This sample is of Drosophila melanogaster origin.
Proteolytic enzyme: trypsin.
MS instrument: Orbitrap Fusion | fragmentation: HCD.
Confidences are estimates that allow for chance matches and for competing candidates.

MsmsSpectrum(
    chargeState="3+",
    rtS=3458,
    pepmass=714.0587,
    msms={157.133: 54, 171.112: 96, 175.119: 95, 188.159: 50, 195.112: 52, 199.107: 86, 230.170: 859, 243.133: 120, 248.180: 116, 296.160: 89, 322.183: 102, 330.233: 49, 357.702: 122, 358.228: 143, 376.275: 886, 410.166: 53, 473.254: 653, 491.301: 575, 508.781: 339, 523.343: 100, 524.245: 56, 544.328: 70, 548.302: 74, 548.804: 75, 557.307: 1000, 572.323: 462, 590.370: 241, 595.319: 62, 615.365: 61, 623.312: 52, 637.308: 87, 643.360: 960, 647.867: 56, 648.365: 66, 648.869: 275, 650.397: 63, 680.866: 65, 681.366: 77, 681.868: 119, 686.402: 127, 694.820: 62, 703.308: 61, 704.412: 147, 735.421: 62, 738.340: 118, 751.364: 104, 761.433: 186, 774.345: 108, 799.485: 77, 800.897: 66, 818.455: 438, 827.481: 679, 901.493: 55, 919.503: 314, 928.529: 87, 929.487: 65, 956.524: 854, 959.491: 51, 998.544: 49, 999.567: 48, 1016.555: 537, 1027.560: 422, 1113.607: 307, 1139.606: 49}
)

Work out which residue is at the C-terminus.
Lysine, K.

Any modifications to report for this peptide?
Yes. Modification entry: a TMT 6/10/11-plex tag on the N-terminus and a TMT 6/10/11-plex tag on K17.

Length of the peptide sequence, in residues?
17 amino acid residues.

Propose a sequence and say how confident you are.
[TMT6plex]-QDVAALEAPPTGGNVDK[TMT6plex] - high, 99%

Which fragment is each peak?
ion	m/z
internal-VA	171.11
internal-PP	195.11
internal-PT	199.11
tag ion	230.17
internal-LE	243.13
internal-PPT	296.16
a1	330.23
b1	358.23
y1	376.28
b2	473.25
y2	491.30
y8++	508.78
internal-PPTGGN	524.25
a3	544.33
y9-H2O++	548.30
y9-H2O++ M+1	548.80
y9++	557.31
b3	572.32
y3	590.37
a4	615.37
b4	643.36
y4-H2O	686.40
y4	704.41
y5	761.43
a6	799.49
y6	818.46
b6	827.48
y7-H2O	901.49
y7	919.50
a7	928.53
b7	956.52
y8-H2O	998.54
a8	999.57
y8	1016.56
b8	1027.56
y9	1113.61

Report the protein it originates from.
Chromodomain-helicase-DNA-binding protein Mi-2 homolog (Mi-2, O97159), residues 1530 to 1546; it is shared, with other genes numbering 1.

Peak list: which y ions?
y1, y2, y3, y4, y5, y6, y7, y8 and y9.

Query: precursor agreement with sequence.
The deviation from the calculated m/z of 714.0599 is -1.6 ppm.

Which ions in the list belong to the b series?
b1, b2, b3, b4, b6, b7 and b8.